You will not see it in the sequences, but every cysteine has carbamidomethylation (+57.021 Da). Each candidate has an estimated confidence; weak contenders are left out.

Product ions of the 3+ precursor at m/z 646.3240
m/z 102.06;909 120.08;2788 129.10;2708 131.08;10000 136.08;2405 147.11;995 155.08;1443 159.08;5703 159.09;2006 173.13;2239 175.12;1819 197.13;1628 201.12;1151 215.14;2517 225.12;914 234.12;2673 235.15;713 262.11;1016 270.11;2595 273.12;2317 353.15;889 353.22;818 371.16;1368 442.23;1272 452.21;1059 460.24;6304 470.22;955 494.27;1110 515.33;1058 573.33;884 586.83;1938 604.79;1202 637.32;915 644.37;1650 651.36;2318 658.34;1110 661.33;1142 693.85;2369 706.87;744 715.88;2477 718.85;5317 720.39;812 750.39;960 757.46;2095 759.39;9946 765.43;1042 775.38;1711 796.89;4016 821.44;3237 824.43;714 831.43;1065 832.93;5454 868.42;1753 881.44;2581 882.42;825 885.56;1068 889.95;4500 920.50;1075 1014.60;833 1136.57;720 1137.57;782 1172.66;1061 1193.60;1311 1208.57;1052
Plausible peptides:
  SANFSEEGTEKLENLLR (prob. 99%)
Modified residues: none | Calculated mass: 1935.9538 Da | Precursor mass error: -1.9 ppm | Neutral mass: 1935.950 Da
Peak labels: 102.06 -> immonium E; 120.08 -> immonium F; 131.08 -> a2; 159.08 -> b2; 175.12 -> y1; 273.12 -> b3; 515.33 -> y4; 586.83 -> y10++; 644.37 -> y5; 651.36 -> y11++; 706.87 -> y12-H2O++; 715.88 -> y12++; 750.39 -> y13-H2O++; 757.46 -> y6; 759.39 -> y13++; 832.93 -> y14++; 881.44 -> y15-NH3++; 885.56 -> y7; 889.95 -> y15++; 1014.60 -> y8; 1172.66 -> y10

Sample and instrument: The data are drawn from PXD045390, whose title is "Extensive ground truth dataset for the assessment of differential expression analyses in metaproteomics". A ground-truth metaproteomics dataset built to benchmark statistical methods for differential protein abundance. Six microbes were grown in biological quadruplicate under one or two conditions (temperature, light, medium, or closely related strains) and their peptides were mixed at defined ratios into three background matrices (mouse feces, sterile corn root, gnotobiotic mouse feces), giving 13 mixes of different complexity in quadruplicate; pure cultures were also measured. Digestion was done with trypsin. Acquisition: HCD on Orbitrap Exploris 480.